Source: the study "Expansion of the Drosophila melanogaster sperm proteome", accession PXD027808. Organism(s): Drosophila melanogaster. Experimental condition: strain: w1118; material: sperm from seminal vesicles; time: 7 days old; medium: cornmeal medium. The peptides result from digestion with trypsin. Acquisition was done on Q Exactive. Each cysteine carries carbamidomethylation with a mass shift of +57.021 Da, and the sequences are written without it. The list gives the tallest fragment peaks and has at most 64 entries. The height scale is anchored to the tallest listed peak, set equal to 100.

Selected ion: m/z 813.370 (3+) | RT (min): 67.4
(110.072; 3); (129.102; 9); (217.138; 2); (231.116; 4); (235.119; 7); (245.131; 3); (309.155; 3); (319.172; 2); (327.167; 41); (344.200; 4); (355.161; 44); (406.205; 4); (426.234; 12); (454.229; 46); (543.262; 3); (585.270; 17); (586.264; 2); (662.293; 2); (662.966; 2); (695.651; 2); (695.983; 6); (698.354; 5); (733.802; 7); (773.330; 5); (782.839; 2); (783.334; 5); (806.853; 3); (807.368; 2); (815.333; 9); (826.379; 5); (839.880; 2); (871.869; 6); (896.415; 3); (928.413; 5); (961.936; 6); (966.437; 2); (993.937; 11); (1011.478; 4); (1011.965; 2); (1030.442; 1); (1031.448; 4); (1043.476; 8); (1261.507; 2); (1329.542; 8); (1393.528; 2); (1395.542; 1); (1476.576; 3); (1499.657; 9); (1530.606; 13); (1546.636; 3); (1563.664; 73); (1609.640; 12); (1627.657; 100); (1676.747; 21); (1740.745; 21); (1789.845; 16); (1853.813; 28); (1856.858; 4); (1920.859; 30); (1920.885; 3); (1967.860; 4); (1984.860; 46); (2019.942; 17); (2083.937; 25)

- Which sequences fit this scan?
  [Gln->pyro-Glu]-QSGVVMLLPHSM[Oxidation]EGM[Oxidation]GPEHSSGR (99%)

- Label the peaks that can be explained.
  319.172 y3; 406.205 y4; 543.262 y5; 826.379 y8; 1030.442 y10; 1530.606 y14; 1627.657 y15; 1740.745 y16; 1853.813 y17; 1984.860 y18; 2083.937 y19; 355.161 b4; 454.229 b5; 585.270 b6; 698.354 b7; 806.853 b15(2+); 966.437 y10-64; 1329.542 y13-64; 1563.664 y15-64; 1609.640 y15-18; 1676.747 y16-64; 1920.859 y18-64; 2019.942 y19-64; 327.167 a4; 426.234 a5; 807.368 p-18(3+); 217.138 int. ML-28; 231.116 int. VM; 235.119 int. PH; 245.131 int. ML; 344.200 int. VML; 110.072 imm(H)